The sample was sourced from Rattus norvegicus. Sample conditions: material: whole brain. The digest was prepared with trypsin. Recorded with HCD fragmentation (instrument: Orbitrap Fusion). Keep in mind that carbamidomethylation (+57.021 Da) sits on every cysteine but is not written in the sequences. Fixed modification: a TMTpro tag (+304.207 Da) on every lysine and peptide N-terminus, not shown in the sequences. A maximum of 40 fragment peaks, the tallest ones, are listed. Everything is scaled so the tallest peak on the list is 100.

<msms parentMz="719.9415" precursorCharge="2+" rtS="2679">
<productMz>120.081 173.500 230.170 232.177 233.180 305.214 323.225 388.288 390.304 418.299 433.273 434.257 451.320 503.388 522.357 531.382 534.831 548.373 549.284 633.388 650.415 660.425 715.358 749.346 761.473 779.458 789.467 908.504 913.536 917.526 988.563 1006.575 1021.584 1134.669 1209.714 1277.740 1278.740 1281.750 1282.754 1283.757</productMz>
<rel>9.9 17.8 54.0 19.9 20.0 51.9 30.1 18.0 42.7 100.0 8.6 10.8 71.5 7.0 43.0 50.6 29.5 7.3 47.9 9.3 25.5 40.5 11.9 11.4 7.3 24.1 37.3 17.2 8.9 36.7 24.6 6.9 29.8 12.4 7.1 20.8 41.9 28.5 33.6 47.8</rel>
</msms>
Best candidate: LLEEQAK
Certainty: fair, 75%
Could also be: LIEEQAK, speculative, 20%
Observed mass: 1437.868 Da
Labelled peaks, taking the likeliest candidate: b1+ 418.299, y1+ 451.320, whole tag 305.214, b2+ 531.382, y2+ 522.357, a1+ 390.304, b3+ 660.425, b4+ 789.467, b5+ 917.526, y6+ 1021.584, y3+ 650.415, b6+ 988.563, y4+ 779.458, y5+ 908.504, y3-NH3+ 633.388, a4+ 761.473, a2+ 503.388